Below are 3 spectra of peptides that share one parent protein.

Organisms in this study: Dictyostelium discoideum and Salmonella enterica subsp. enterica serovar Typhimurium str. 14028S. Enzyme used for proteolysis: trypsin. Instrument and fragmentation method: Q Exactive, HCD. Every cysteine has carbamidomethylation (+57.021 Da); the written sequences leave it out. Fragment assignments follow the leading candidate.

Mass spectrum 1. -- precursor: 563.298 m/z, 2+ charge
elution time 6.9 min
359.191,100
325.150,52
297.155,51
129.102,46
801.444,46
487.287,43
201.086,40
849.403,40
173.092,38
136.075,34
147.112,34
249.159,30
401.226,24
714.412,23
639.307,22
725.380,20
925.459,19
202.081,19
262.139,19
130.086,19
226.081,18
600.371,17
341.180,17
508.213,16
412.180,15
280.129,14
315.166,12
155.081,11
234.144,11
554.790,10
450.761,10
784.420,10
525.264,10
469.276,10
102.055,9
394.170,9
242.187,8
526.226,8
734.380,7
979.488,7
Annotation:
y1 147.112
y2 262.139
y3 359.191
y4 487.287
y5 600.371
y6 714.412
y7 801.444
y7 2+ 401.226
y8 2+ 450.761
b2 226.081
b3 325.150
b4 412.180
b5 526.226
b6 639.307
b9 979.488
y1-H2O 129.102
y1-NH3 130.086
y3-H2O 341.180
y4-H2O 469.276
y7-NH3 784.420
b4-H2O 394.170
b5-H2O 508.213
a3 297.155
int. SN 202.081
int. IK 242.187
int. SNI 315.166
Rank 1: [-17.0265]-QNVSNIKPDK - very strong

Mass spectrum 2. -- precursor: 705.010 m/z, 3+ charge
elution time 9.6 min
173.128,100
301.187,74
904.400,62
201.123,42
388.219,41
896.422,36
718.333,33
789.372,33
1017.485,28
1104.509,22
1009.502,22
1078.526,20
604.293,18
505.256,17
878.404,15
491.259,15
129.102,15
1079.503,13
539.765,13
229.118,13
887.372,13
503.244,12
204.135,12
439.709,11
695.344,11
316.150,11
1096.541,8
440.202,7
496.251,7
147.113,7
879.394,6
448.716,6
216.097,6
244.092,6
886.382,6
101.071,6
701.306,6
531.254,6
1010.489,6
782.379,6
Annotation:
y1 147.113
y2 204.135
y3 301.187
y4 388.219
y5 503.244
y6 604.293
y7 718.333
y8 789.372
y9 904.400
y10 1017.485
y11 1104.509
b2 201.123
b6 695.344
b7 782.379
b8 896.422
b8 2+ 448.716
b9 1009.502
b9 2+ 505.256
b10 1096.541
y1-H2O 129.102
y7-NH3 701.306
y9-H2O 886.382
y9-NH3 887.372
b8-H2O 878.404
b8-NH3 879.394
b8-H2O 2+ 439.709
b8-NH3 2+ 440.202
b9-H2O 2+ 496.251
b10-H2O 1078.526
b10-NH3 1079.503
b10-H2O 2+ 539.765
a2 173.128
int. QS 216.097
int. LD 229.118
int. SLD 316.150
imm(Q) 101.071
Rank 1: SIQTHQSNLSLDANTDSPGK - very strong

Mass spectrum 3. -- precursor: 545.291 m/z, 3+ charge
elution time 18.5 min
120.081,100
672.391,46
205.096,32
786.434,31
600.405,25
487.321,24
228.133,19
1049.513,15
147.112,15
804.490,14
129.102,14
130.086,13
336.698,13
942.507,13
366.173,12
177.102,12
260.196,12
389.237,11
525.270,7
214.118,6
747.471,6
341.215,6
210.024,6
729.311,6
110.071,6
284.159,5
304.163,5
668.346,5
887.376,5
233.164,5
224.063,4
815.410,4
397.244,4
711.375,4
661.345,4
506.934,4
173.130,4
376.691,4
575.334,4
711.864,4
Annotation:
y1 147.112
y2 260.196
y4 487.321
y5 600.405
y6 747.471
y7 804.490
b3 366.173
b6 729.311
b8 887.376
y1-H2O 129.102
y1-NH3 130.086
int. GF-CO 177.102
int. GF 205.096
int. IN 228.133
int. INL 341.215
imm(H) 110.071
imm(F) 120.081
Rank 1: LDHFTDTGFINLLK - very strong

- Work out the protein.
  DOCK family protein (zizB, Q54CA8, Dictyostelium discoideum).